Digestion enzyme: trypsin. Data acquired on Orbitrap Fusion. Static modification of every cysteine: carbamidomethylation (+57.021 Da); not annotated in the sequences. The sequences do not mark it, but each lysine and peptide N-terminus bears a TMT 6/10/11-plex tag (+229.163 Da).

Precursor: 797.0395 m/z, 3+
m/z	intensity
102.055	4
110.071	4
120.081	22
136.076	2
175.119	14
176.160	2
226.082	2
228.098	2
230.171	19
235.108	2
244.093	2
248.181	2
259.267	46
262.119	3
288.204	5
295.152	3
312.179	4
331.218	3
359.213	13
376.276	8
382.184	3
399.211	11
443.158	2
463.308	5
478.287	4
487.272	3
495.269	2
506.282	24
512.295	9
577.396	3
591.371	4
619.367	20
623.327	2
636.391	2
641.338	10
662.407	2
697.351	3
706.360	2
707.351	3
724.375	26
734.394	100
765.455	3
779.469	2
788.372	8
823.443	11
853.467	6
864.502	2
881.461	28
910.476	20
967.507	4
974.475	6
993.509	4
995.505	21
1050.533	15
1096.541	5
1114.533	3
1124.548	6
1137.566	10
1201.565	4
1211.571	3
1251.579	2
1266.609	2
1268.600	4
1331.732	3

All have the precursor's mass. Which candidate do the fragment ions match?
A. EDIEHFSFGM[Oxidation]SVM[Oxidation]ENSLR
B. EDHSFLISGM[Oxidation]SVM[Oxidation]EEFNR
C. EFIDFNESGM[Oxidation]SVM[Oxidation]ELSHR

Result: C, EFIDFNESGM[Oxidation]SVM[Oxidation]ELSHR.

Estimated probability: 99%
Annotated peaks: b4 (734.39), b5 (881.46), y6-64 (724.38), b2 (506.28), imm(F) (120.08), b6 (995.51), y8-64 (910.48), b3 (619.37), tag ion (230.17), y1 (175.12), b1 (359.21), y7-64 (823.44), y3 (399.21), y5 (641.34), y4 (512.30), y6 (788.37), a5 (853.47), y8 (974.48), b7 (1124.55), a3 (591.37), a6 (967.51), imm(E) (102.06), a2 (478.29), y2 (312.18), b9 (1268.60), y11-64 (1201.57), imm(H) (110.07), b8 (1211.57), y10-64 (1114.53), a1 (331.22), y3-17 (382.18), int(FN) (262.12), y2-17 (295.15), b9-17 (1251.58), int(NE-18) (226.08), int(NE) (244.09), y4-17 (495.27), y5-18 (623.33)